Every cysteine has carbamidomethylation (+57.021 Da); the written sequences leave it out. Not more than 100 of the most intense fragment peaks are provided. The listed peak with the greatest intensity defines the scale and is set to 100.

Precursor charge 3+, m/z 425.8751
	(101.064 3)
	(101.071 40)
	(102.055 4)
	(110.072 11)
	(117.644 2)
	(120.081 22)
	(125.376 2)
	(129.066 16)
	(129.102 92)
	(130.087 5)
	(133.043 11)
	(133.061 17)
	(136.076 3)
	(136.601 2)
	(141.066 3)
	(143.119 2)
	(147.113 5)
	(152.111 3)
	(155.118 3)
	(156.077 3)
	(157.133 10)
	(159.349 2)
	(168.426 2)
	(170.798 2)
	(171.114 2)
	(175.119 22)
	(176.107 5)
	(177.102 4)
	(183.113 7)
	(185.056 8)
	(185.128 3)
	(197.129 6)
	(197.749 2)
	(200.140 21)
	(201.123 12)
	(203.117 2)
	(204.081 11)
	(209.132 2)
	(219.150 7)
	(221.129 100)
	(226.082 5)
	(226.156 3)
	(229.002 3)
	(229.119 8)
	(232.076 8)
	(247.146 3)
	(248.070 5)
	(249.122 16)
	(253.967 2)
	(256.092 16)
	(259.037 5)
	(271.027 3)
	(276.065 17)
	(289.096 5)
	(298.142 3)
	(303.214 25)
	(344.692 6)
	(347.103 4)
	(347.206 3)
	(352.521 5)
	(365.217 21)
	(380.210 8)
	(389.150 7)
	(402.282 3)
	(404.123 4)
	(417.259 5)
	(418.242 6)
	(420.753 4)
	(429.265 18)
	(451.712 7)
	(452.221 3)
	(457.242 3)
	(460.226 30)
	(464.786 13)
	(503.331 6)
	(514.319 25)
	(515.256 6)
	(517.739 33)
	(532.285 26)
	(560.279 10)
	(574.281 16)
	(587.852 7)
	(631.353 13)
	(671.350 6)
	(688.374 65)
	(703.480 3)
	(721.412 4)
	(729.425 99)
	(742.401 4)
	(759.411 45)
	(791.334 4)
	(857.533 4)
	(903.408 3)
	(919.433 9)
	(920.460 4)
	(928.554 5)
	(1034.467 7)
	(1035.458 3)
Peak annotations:
* 101.071 = a2
* 129.066 = b2
* 129.102 = y1-H2O
* 130.087 = y1-NH3
* 133.043 = imm C(cam)
* 147.113 = y1
* 152.111 = y2(2+)
* 289.096 = internal CAG
* 303.214 = y2
* 344.692 = y6(2+)
* 347.103 = internal DCA
* 380.210 = y7(2+)
* 389.150 = internal LDC
* 404.123 = internal DCAG
* 418.242 = y3
* 451.712 = y8-NH3(2+)
* 460.226 = y8(2+)
* 515.256 = y4-NH3
* 517.739 = y9(2+)
* 532.285 = y4
* 574.281 = y10(2+)
* 631.353 = y5
* 671.350 = y6-NH3
* 688.374 = y6
* 759.411 = y7
* 1034.467 = y9
Peptide call: GALDCAGVNDRK
Confidence: secure
Runners-up: none
Calculated mass: 1274.6037 Da | Share of listed intensity explained: 42% | Bonds covered: 10 of 11 | Protein match: Small ribosomal subunit protein uS12 (rpsL, Q9KUZ9) | Location: 100-111 | Organism: Vibrio cholerae
Probable second peptide in the scan: TFVAKPETVKR/3 at m/z 425.92, with y1 175.119, b2 249.122, y3 402.282, y4 503.331, y6 729.425, y8 928.554

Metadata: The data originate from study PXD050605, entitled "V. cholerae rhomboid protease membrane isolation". The sample under study is from Vibrio cholerae O1 biovar El Tor str. N16961. The proteins underwent trypsin digestion. Instrument | Orbitrap Fusion Lumos.